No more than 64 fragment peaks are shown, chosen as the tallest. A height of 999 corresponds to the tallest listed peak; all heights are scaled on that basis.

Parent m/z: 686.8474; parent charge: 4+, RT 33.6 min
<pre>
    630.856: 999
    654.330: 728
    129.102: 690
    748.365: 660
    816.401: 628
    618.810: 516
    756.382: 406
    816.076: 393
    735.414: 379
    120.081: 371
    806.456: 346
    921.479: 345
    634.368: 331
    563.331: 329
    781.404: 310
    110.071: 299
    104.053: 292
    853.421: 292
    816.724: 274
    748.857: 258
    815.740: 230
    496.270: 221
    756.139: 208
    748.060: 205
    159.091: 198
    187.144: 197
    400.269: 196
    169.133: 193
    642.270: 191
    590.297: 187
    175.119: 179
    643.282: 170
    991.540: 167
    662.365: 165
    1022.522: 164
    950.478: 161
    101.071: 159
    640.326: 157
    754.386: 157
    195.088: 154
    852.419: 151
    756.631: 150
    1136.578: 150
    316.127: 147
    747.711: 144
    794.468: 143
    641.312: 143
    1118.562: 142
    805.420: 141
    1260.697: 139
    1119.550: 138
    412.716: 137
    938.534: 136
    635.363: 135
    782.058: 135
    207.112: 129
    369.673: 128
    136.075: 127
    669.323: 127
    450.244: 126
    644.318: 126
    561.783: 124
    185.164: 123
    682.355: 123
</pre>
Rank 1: GHIVREIDAMGGAMGLNTDATAIQFR (prob. 99%)
Modified residues: none
Chemical formula: C116H190N36O37S2
Theoretical neutral mass: 2743.3534 Da
Error: +2.6 ppm
Explained intensity: 44%
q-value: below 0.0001
Observed mass: 2743.360 Da
Order not shown by the fragments: G1-H2, I3-R5, E6-A9, M14-G15, A22-I23, Q24-F25
Annotated peaks: b13 2+ at 654.330, b15 2+ at 748.365, b12 2+ at 618.810, y6 at 735.414, imm(F) at 120.081, y7 at 806.456, y8 at 921.479, y5 at 634.368, b5 at 563.331, imm(H) at 110.071, imm(M) at 104.053, b17-NH3 2+ at 853.421, b9 2+ at 496.270, b11 2+ at 590.297, y1 at 175.119, b9 at 991.540, y9 at 1022.522, imm(Q) at 101.071, b2 at 195.088, y10 at 1136.578, y10-H2O at 1118.562, y10-NH3 at 1119.550, y3 at 450.244, b10 2+ at 561.783, prec-H2O 4+ at 682.355

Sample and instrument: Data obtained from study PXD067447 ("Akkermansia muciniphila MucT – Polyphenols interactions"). Derived from Akkermansia muciniphila ATCC BAA-835. Experimental condition: strain: MucT (ATCC BAA-835); material: cells; medium: basal medium; treatment: vehicle control; time: 12 h. The peptides come from proteins digested with trypsin. Fragmentation was carried out by HCD, with Orbitrap Exploris 480 as the instrument.